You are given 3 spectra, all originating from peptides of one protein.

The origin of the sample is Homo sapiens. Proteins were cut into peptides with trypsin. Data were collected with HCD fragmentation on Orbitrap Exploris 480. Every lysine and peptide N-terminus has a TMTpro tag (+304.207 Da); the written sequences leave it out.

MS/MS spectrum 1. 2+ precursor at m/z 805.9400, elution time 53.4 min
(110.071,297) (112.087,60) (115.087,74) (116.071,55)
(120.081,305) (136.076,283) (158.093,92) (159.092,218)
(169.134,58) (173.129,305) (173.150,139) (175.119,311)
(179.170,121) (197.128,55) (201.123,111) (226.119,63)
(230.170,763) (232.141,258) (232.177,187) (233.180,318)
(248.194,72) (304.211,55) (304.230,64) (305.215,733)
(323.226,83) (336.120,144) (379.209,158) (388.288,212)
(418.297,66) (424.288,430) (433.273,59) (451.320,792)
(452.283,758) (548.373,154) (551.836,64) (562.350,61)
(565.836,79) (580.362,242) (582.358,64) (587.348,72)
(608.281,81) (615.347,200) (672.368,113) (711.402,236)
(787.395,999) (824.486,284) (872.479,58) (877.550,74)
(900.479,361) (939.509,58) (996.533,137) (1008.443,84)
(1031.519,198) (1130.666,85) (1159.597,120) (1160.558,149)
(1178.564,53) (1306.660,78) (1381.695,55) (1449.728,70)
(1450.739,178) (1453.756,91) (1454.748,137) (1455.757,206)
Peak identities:
ion	m/z
y1 +K	451.320
y2 +E	580.362
y3 +M	711.402
y4 +L	824.486
y5 +D	939.509
y6 +G	996.533
y7 +Y	1159.597
b1 +F	452.283
b2 +Y	615.347
b3 +G	672.368
b4 +D	787.395
b5 +L	900.479
b6 +M	1031.519
b7 +E	1160.558
y2-H2O	562.350
a1	424.288
a2	587.348
a5	872.479
YGD internal	336.120
Imm-F	120.081
Imm-Y	136.076
tag ion	305.215
Rank 1: FYGDLMEK
Posterior probability: 99%

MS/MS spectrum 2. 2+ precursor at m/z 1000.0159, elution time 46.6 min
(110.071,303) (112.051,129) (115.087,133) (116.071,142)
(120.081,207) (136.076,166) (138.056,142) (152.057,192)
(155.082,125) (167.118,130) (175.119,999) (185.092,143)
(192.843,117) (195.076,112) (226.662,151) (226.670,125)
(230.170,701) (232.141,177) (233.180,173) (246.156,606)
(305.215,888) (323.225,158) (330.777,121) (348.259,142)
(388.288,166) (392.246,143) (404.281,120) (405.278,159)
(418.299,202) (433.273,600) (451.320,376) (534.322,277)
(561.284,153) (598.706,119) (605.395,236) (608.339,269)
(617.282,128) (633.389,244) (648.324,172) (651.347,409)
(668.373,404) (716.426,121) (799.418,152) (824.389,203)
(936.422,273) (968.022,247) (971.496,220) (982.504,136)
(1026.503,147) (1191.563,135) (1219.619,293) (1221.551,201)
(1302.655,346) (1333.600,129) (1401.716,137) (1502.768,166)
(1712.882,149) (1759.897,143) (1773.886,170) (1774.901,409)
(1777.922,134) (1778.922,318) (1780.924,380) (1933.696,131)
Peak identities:
ion	m/z
y1 +R	175.119
y6	668.373
y7 +M	799.418
y9 +AT	971.496
y11 +FT	1219.619
b1 +Q	433.273
b2 +T	534.322
b3 +V	633.389
y6-NH3	651.347
y12-CH4SO	1302.655
y13-CH4SO	1401.716
y14-CH4SO	1502.768
b4-CH4SO	716.426
a1	405.278
a3	605.395
precursor-CH4SO(2+)	968.022
Imm-F	120.081
tag ion	305.215
Rank 1: QTVM(+15.99)FTATMPPAVER
Posterior probability: 99%

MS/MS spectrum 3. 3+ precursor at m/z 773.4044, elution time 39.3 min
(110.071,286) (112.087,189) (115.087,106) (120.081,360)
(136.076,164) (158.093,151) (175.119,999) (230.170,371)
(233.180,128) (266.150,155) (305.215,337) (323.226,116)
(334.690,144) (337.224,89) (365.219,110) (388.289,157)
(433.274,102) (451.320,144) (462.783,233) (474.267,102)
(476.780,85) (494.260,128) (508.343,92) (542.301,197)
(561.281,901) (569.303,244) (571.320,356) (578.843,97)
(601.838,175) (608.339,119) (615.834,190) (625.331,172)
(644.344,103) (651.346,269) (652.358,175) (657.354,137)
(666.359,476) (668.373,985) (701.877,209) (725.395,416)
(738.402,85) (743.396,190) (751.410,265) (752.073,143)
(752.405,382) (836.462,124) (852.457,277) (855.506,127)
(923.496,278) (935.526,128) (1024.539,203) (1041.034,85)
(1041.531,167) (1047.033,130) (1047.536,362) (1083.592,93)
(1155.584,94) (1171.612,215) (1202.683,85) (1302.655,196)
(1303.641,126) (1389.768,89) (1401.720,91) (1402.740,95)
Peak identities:
ion	m/z
y1 +R	175.119
y4 +AVE	474.267
y5 +P	571.320
y6 +P	668.373
y6(2+)	334.690
b5(2+)	476.780
b6 +M	1083.592
b6(2+)	542.301
b7(2+) +F	615.834
b8(2+) +T	666.359
b9 +A	1402.740
b9(2+)	701.877
b10(2+) +T	752.405
y1-NH3	158.093
y6-NH3	651.346
y7-CH4SO	751.410
y8-CH4SO	852.457
y9-CH4SO	923.496
y10-CH4SO	1024.539
y11-CH4SO	1171.612
y12-CH4SO	1302.655
y13-CH4SO	1401.720
b4-NH3	836.462
b5-NH3	935.526
b8-H2O(2+)	657.354
b10-H2O(2+)	743.396
precursor-CH4SO(3+)	752.073
PPA internal	266.150
PPAV internal	365.219
PPAVE internal	494.260
Imm-R-NH3	112.087
Imm-F	120.081
Imm-Y	136.076
tag ion	305.215
Rank 1: YRQTVMFTATM(+15.99)PPAVER
Posterior probability: 99%

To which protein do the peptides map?
Probable ATP-dependent RNA helicase DDX23 (DDX23, Q9BUQ8).

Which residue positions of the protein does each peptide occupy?
FYGDLMEK (319-326), YRQTVMFTATMPPAVER (599-615), QTVMFTATMPPAVER (601-615).

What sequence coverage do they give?
Covered residues: 25/820 (3%).